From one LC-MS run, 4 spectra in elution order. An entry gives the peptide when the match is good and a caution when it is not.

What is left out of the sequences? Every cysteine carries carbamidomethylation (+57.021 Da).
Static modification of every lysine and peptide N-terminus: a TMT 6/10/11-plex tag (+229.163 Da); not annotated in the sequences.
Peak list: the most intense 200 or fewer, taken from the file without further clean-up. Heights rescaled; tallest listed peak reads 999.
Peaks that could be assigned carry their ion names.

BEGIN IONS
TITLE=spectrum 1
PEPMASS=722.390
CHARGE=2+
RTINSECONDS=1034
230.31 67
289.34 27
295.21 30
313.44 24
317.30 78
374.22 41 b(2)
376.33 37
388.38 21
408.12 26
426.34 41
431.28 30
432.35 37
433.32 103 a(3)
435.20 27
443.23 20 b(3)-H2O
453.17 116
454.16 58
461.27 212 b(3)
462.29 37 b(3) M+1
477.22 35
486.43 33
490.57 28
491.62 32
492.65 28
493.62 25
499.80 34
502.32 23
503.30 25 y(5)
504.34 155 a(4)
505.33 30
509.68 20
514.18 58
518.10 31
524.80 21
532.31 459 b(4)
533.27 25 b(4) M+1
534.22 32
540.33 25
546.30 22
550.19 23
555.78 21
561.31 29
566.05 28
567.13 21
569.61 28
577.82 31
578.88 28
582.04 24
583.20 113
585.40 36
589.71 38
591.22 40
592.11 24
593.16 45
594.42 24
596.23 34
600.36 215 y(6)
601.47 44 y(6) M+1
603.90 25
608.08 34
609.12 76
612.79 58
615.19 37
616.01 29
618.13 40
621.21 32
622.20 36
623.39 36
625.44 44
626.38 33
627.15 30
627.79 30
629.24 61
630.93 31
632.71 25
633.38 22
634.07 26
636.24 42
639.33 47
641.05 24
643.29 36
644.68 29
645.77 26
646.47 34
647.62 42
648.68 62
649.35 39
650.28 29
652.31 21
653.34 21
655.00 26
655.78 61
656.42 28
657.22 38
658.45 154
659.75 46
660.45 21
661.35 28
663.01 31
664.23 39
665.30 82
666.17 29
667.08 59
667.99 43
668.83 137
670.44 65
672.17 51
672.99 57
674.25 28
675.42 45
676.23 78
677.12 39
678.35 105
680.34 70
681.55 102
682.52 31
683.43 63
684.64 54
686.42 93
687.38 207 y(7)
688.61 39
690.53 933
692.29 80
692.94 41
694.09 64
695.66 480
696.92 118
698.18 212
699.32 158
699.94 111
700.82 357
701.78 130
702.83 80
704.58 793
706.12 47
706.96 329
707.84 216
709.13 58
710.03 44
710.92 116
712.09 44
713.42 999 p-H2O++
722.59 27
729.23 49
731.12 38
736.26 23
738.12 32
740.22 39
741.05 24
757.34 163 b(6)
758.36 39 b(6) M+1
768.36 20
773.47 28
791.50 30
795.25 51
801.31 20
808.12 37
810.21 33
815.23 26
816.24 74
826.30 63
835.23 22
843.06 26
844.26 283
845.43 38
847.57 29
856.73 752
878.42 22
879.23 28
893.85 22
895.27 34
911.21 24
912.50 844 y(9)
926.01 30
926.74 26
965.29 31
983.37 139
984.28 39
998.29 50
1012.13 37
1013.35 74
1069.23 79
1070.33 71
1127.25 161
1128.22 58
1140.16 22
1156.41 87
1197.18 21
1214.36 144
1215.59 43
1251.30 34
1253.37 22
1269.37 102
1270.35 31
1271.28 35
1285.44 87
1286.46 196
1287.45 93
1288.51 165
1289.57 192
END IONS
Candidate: SGSAPQSPGASIR
Conf.: 99%
Neutral mass: 1442.765 Da

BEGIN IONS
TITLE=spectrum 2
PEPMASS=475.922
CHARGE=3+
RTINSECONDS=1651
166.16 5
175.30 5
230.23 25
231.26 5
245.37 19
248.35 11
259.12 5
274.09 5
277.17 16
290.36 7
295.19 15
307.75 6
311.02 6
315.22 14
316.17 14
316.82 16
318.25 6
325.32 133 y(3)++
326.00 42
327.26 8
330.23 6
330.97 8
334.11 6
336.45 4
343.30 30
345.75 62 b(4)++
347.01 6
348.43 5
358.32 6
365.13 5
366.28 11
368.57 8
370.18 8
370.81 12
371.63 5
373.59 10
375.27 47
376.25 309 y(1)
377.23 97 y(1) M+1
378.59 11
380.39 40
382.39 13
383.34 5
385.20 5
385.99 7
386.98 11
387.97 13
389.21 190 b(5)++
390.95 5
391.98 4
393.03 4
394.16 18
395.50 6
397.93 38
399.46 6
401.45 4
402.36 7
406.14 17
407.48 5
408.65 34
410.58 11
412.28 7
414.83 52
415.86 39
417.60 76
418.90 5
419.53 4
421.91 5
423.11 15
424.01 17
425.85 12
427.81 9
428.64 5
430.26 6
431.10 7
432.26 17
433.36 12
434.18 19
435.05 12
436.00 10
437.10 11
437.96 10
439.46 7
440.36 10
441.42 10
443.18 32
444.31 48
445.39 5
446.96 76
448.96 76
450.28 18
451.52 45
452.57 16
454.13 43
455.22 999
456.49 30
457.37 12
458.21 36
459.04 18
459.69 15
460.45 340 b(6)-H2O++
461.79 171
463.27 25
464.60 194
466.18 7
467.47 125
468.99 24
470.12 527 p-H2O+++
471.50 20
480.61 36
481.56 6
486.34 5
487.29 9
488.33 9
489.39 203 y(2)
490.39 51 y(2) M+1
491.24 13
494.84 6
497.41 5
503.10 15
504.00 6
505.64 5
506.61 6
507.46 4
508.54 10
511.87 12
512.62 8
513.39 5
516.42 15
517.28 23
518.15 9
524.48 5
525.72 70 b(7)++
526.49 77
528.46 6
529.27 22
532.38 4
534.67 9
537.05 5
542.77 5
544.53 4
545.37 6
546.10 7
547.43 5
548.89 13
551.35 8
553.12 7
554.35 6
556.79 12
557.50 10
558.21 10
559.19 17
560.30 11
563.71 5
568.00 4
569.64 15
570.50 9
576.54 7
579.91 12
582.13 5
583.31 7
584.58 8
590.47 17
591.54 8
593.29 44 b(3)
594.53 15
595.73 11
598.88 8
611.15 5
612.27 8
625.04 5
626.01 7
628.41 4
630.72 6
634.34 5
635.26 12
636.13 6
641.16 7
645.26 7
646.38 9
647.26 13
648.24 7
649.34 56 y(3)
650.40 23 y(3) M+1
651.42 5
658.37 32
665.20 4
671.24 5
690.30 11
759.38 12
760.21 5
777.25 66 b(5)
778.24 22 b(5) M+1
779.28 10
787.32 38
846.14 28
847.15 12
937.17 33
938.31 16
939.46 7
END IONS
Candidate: TM(ox)DPSCLK
Conf.: 98%
Neutral mass: 1424.744 Da

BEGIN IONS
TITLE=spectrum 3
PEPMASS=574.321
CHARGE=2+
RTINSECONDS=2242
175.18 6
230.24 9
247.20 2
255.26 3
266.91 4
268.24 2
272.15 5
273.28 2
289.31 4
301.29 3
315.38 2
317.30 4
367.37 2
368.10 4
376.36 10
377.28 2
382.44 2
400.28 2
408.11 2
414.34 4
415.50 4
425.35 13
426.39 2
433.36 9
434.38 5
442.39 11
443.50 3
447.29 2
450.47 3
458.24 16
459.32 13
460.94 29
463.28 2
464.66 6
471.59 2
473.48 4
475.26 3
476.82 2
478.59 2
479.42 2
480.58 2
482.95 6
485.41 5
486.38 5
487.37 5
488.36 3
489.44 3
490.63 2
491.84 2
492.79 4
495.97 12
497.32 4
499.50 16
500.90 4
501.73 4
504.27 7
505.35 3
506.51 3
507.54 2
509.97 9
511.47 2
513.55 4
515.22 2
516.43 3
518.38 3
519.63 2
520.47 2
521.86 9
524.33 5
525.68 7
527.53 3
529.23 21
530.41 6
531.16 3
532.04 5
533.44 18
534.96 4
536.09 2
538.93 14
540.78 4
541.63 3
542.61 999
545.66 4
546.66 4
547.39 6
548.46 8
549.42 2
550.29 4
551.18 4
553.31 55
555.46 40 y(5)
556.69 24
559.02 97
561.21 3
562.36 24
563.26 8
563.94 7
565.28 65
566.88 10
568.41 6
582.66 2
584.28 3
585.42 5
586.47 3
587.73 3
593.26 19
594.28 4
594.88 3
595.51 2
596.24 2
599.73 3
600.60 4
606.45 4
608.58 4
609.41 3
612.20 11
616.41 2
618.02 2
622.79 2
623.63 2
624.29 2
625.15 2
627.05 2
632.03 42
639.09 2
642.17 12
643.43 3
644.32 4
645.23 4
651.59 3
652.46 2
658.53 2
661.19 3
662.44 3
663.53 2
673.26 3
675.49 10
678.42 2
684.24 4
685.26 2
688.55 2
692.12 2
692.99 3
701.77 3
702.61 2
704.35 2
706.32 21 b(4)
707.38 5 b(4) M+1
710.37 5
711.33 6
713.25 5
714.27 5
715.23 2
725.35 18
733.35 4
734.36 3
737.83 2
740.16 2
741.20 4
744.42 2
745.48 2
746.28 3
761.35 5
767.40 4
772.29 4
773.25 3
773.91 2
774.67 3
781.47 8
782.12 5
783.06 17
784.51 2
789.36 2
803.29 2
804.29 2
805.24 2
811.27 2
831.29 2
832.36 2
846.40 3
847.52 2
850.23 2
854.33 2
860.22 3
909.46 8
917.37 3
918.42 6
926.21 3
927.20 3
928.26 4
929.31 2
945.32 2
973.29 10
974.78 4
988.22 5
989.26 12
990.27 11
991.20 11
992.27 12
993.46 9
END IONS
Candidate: SM(ox)EIPGLR
Conf.: 70%
Competing matches: EM(ox)SLGPLR (20%)
Neutral mass: 1146.627 Da

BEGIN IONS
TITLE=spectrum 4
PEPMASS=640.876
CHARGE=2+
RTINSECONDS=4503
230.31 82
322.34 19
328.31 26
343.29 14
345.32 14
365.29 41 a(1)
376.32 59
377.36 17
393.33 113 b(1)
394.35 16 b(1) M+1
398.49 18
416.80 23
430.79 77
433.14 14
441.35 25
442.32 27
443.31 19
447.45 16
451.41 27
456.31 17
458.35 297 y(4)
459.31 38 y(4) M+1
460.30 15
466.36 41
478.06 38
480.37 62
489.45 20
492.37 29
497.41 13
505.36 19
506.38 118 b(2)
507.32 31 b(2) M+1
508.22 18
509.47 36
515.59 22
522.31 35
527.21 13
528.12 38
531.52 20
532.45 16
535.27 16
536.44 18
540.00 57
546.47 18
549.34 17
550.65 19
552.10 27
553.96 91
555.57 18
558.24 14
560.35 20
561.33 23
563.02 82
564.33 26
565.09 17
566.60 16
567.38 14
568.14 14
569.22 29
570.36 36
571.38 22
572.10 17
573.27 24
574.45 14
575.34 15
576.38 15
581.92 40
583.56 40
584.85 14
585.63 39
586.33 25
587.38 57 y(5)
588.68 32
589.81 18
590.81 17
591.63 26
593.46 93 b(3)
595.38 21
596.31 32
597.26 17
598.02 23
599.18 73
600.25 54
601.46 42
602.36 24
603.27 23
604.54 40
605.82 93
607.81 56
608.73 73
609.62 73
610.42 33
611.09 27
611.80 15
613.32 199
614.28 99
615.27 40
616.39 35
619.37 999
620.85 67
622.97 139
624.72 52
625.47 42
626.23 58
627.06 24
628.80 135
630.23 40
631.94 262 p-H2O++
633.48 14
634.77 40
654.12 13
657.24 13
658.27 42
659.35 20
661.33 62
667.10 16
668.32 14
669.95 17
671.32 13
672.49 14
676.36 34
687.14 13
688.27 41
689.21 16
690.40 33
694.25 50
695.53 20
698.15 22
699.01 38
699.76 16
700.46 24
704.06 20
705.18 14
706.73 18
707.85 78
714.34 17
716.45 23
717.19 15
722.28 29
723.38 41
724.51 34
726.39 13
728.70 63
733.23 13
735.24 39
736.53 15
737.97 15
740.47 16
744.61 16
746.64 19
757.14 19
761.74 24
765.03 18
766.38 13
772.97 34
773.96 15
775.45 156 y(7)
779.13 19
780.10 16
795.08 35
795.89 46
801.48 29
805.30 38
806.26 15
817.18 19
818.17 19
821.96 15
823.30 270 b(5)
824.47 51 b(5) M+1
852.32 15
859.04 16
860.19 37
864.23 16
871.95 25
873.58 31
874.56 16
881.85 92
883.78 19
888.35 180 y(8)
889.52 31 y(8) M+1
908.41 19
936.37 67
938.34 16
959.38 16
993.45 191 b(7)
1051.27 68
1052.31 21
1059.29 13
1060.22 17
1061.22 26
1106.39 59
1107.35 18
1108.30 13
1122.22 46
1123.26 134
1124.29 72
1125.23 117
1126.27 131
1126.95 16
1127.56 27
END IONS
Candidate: YISTELGIR
Conf.: 99%
Neutral mass: 1279.737 Da

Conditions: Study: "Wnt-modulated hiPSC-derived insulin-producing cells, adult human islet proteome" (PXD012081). Organism: Homo sapiens. Sample details: run type: fraction series; material: hiPSC-derived pancreatic endocrine cells and adult pancreatic islets (mixed in TMT pool); extract: basic pH reversed-phase peptide fraction. Digested with trypsin. These are CID spectra acquired on Orbitrap Fusion. Fragment masses are of low resolution, good to about 0.5 m/z.